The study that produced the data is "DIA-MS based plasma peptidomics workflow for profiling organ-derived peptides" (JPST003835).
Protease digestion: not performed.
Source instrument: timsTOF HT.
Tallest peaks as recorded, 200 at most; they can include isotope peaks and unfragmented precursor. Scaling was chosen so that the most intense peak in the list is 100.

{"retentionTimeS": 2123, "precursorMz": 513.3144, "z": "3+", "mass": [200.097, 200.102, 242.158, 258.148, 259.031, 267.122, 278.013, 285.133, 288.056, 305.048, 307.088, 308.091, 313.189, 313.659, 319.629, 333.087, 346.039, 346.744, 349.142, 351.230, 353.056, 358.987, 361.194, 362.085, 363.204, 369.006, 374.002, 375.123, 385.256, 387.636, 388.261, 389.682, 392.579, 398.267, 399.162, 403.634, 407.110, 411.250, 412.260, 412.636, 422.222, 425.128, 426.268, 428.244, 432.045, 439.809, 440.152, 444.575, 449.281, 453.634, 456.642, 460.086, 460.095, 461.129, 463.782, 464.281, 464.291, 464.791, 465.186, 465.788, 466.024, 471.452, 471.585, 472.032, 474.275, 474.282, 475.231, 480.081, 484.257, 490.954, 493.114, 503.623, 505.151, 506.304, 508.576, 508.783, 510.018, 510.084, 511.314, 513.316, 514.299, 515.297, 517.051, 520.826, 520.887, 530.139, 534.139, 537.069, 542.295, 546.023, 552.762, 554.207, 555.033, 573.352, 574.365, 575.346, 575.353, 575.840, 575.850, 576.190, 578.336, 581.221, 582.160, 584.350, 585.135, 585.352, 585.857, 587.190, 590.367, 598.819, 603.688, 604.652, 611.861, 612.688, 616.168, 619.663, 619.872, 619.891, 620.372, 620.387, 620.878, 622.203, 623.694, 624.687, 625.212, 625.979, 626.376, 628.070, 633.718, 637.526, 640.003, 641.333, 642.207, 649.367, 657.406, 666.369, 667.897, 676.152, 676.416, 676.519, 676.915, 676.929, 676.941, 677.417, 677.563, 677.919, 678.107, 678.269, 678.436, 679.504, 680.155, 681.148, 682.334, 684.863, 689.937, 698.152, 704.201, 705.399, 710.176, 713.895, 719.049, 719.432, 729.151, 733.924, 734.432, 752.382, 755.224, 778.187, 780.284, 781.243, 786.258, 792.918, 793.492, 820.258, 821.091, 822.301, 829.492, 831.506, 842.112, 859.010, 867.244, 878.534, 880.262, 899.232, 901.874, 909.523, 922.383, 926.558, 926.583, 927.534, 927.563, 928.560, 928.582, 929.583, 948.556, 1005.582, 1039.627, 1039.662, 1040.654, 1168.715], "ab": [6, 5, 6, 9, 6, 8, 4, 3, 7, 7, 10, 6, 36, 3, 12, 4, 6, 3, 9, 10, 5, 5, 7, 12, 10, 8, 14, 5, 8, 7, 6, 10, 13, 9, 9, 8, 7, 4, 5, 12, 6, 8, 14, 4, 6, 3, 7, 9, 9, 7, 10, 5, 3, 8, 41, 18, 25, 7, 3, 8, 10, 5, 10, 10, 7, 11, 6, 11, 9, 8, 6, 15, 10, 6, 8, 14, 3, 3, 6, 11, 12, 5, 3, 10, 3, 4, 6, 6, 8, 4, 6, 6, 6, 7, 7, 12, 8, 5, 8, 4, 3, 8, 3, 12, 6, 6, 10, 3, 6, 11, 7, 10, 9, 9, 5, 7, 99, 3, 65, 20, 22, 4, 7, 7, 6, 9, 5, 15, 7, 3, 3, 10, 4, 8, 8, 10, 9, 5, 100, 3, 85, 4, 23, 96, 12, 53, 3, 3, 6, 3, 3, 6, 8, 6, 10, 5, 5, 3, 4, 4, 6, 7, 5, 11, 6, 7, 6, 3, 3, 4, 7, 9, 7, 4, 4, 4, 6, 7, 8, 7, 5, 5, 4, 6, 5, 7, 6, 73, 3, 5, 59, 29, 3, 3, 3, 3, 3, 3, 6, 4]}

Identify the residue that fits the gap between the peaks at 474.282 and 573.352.
That is a gap of 99.070, so it matches valine (V) (residue mass 99.068).

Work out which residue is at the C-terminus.
R (arginine).

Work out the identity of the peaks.
361.194: y2
474.282: y3
573.352: y4
351.230: y5 2+
926.558: y7
463.782: y7 2+
584.350: y9 2+
619.872: y10 2+
676.416: y11 2+
909.523: y7-NH3
575.840: y9-NH3 2+
667.897: y11-NH3 2+
948.556: b9-NH3
513.316: prec 3+
313.189: int LAQ
426.268: int LAQI
464.281: y7 2+ isotope
620.372: y10 2+ isotope
620.878: y10 2+ 2nd isotope
676.915: y11 2+ isotope
677.417: y11 2+ 2nd isotope
677.919: y11 2+ 3rd isotope
927.563: y7 isotope
928.560: y7 2nd isotope

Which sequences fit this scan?
SVLAQIPQKVLWR
Estimated probability: 99%
Close rivals: none

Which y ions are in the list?
y2, y3, y4, y5, y7, y9, y10 and y11.

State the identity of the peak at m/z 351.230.
m/z 351.230 is y5 2+: the last 5 residues (KVLWR), charge 2+.